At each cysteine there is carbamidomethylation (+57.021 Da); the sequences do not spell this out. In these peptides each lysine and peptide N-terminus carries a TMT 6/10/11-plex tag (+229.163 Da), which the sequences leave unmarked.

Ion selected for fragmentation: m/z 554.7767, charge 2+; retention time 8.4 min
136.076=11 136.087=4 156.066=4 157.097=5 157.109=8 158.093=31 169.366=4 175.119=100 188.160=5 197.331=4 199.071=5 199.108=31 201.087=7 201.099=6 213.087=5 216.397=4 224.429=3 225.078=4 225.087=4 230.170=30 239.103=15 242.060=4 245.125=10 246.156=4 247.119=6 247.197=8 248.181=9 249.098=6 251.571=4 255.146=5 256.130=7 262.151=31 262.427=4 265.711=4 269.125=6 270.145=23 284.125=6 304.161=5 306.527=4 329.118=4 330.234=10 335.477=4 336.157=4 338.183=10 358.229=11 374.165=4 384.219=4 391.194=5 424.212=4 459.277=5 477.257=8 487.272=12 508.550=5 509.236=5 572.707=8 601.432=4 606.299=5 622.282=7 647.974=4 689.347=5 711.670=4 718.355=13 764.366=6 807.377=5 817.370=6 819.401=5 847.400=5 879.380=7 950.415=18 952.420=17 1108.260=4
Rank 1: QESSGESR
Probability: 0.95
Modifications: only the fixed ones; Elemental formula: C40[13C]4H74N13[15N]O19; Precursor mass error: +2.6 ppm; Explained intensity: 44%; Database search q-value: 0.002; Protein match: Eukaryotic translation initiation factor 3 subunit C (Eif3c, Q8R1B4); Residues: 201-208; Protein's organism: Mus musculus; Order not fixed by the main ion series: S3-G5
Labelled peaks: y1-H2O at 157.109; y1-NH3 at 158.093; y1 at 175.119; tag ion at 230.170; y2-NH3 at 245.125; y2 at 262.151; a1 at 330.234; b1 at 358.229; y3-NH3 at 374.165; y3 at 391.194; a2 at 459.277; b2 at 487.272; y6 at 622.282; b5 at 718.355; a6 at 819.401; b6 at 847.400

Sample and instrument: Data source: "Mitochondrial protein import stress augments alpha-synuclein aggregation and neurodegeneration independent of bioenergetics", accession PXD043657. Source species: Mus musculus. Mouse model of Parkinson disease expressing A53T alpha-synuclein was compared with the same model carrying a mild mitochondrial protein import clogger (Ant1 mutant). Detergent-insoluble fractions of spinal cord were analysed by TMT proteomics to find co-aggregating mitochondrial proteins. Sample conditions: material: spinal cord, Triton X-100 insoluble fraction; extract: 0.5% Triton X-100 insoluble fraction. Digestion was done with trypsin. Mass spectrometer: Orbitrap Fusion Lumos.